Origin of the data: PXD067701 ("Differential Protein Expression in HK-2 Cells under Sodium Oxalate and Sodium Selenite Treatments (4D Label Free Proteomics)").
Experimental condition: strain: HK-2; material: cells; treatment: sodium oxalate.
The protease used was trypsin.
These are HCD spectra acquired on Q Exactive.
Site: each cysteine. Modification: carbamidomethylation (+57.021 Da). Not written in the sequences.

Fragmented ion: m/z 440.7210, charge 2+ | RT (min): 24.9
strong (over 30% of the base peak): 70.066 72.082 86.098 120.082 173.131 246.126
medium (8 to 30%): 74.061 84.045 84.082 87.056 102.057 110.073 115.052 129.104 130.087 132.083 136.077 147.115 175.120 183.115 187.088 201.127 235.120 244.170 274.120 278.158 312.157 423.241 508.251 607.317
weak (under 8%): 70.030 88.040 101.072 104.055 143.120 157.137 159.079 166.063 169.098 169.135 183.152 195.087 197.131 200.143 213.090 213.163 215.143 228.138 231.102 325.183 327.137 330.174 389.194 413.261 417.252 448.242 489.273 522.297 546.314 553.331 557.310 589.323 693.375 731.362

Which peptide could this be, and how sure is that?
SWVTEMK
Match probability: 95%

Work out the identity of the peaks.
246.126 → a2
72.082 → imm. V
607.317 → y5
147.115 → y1
129.104 → y1-H2O
84.082 → imm. K-NH3
274.120 → b2
278.158 → y2
508.251 → y4
74.061 → imm. T
130.087 → y1-NH3
102.057 → imm. E
84.045 → imm. E-H2O
389.194 → y3-H2O
104.055 → imm. M

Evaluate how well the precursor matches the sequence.
The m/z should be 440.7153 in theory, so the error is +12.9 ppm.

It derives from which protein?
Spectrin alpha chain, non-erythrocytic 1 (SPTAN1, Q13813), residues 375 to 381.

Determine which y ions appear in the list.
y1, y2, y4 and y5.